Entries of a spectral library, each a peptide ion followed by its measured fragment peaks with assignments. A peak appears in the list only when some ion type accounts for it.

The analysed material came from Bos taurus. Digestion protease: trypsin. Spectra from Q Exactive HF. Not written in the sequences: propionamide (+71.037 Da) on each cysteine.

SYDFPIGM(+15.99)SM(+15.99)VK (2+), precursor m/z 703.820
peak 366.129 / 1000 "b3"
peak 223.107 / 731 "a2"
peak 830.439 / 672 "y8-CH4SO"
peak 894.439 / 499 "y8"
peak 251.102 / 362 "b2"
peak 684.306 / 258 "y6"
peak 447.724 / 218 "y8(2+)"
peak 120.081 / 162 "immonium F"
peak 620.306 / 161 "y6-CH4SO"
peak 147.113 / 104 "y1"
peak 797.391 / 103 "y7"
peak 129.102 / 97 "y1-H2O"
peak 211.143 / 86 "internal-PI"
peak 136.076 / 72 "immonium Y"
peak 279.097 / 71 "internal-YD"
peak 183.149 / 70 "internal-PI-CO"
peak 130.086 / 65 "y1-NH3"
peak 1041.505 / 61 "y9"
peak 1156.526 / 61 "y10"
peak 521.255 / 59 "y9(2+)"
peak 415.722 / 57 "y8-CH4SO(2+)"
peak 480.245 / 49 "y4"
peak 1092.543 / 47 "y10-CH4SO"
peak 977.514 / 41 "y9-CH4SO"
peak 489.255 / 37 "y9-CH4SO(2+)"
Conf.: 99%

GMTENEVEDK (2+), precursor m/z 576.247
peak 262.140 / 1000 "y2"
peak 963.418 / 950 "y8"
peak 84.081 / 916 "immonium K-NH3"
peak 161.074 / 884 "a2"
peak 129.102 / 805 "y1-H2O"
peak 733.332 / 741 "y6"
peak 147.113 / 584 "y1"
peak 189.069 / 501 "b2"
peak 490.255 / 455 "y4"
peak 391.180 / 420 "y3"
peak 862.380 / 391 "y7"
peak 130.086 / 374 "y1-NH3"
Conf.: 99%

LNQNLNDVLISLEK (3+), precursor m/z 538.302
peak 702.439 / 1000 "y6"
peak 589.359 / 843 "y5"
peak 201.123 / 690 "internal-IS"
peak 476.270 / 550 "y4"
peak 812.379 / 380 "b7"
peak 129.102 / 377 "y1-H2O"
peak 228.134 / 277 "b2"
peak 147.113 / 248 "y1"
peak 470.231 / 240 "b4"
peak 276.157 / 223 "y2"
peak 583.316 / 210 "b5"
peak 389.239 / 193 "y3"
peak 243.108 / 179 "internal-NQ"
Conf.: 99%

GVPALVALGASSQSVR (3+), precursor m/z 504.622
peak 129.102 / 1000 "a2"
peak 663.340 / 472 "y6"
peak 175.119 / 398 "y1"
peak 452.286 / 326 "internal-PALVA"
peak 791.396 / 325 "y8"
peak 576.308 / 313 "y5"
peak 489.273 / 238 "y4"
peak 361.220 / 212 "y3"
peak 157.097 / 211 "b2"
peak 282.180 / 180 "internal-PAL"
peak 975.525 / 143 "y10"
peak 216.098 / 118 "internal-GAS"
Conf.: 99%

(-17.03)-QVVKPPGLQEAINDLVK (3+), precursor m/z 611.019
peak 129.102 / 1000 "y1-H2O"
peak 802.484 / 744 "b8"
peak 689.396 / 631 "b7"
peak 772.458 / 563 "y7"
peak 901.503 / 524 "y8"
peak 588.333 / 478 "y5"
peak 147.112 / 348 "y1"
peak 701.423 / 339 "y6"
peak 506.278 / 284 "y9-H2O(2+)"
peak 246.182 / 227 "y2"
peak 343.162 / 220 "internal-IND"
peak 697.391 / 203 "y13(2+)"
peak 130.086 / 190 "y1-NH3"
peak 183.113 / 186 "a2"
peak 314.172 / 181 "internal-EAI"
peak 1012.528 / 150 "y9-NH3"
peak 228.171 / 142 "y2-H2O"
peak 157.134 / 135 "internal-AI-CO"
peak 622.317 / 133 "internal-PPGLQE"
peak 365.219 / 131 "internal-PPGL"
peak 688.870 / 128 "y13-NH3(2+)"
peak 493.282 / 127 "internal-PPGLQ"
peak 359.269 / 123 "y3"
peak 761.435 / 123 "y14(2+)"
peak 185.128 / 119 "internal-AI"
peak 380.232 / 116 "internal-KPPG"
peak 930.542 / 114 "b9"
peak 474.292 / 112 "y4"
peak 310.178 / 108 "b3"
peak 883.484 / 101 "y8-H2O"
peak 213.160 / 99 "internal-LV"
peak 299.174 / 97 "internal-GLQ"
peak 438.269 / 95 "b4"
Conf.: 99%